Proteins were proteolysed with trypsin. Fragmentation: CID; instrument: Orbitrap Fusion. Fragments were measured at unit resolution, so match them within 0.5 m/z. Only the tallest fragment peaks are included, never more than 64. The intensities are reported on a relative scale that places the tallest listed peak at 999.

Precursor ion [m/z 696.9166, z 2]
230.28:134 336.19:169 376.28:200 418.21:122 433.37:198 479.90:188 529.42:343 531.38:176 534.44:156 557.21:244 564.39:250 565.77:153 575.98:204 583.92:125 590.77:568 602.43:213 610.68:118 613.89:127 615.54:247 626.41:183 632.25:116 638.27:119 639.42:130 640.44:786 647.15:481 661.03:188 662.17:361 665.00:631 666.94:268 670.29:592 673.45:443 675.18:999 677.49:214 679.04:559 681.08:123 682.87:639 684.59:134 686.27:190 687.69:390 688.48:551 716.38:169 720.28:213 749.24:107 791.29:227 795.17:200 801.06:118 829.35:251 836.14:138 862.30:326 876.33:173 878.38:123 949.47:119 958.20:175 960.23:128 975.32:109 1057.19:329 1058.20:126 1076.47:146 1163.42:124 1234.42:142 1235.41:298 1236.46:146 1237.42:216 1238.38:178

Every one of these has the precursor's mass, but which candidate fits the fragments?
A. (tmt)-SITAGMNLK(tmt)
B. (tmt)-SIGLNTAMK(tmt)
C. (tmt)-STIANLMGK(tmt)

The answer is (tmt)-STIANLMGK(tmt), option C.

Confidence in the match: 0.99
Ions assigned:
376.28,y1
433.37,y2
564.39,y3
677.49,y4
791.29,y5
862.30,y6
975.32,y7
1076.47,y8
418.21,b2
531.38,b3
602.43,b4
716.38,b5
829.35,b6
960.23,b7
687.69,precursor-H2O^2